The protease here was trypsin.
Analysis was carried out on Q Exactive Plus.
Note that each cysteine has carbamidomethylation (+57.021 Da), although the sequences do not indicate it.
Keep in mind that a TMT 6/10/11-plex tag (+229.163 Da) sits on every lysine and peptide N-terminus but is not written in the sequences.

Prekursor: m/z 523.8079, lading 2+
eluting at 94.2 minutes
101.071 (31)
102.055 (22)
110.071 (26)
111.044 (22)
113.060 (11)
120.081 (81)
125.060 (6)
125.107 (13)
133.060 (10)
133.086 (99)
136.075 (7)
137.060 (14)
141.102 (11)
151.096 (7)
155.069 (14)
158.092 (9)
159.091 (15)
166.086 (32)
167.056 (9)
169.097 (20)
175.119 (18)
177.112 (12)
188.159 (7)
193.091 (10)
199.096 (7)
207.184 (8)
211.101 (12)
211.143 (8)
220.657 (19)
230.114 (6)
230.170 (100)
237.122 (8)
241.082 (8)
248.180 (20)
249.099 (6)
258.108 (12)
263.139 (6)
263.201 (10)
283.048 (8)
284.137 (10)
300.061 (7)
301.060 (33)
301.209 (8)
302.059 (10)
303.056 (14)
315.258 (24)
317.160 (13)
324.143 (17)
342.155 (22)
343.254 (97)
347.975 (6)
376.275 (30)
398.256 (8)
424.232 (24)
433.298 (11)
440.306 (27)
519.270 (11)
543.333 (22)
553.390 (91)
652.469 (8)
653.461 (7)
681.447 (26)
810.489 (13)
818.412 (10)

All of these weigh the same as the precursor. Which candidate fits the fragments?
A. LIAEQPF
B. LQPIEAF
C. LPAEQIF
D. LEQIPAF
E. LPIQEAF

E, i.e. LPIQEAF.

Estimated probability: 98%
Assignments: 166.086 is y1; 237.122 is y2; 343.254 is b1; 440.306 is b2; 553.390 is b3; 681.447 is b4; 810.489 is b5; 315.258 is a1; 101.071 is imm. Q; 102.055 is imm. E; 120.081 is imm. F; 230.170 is whole tag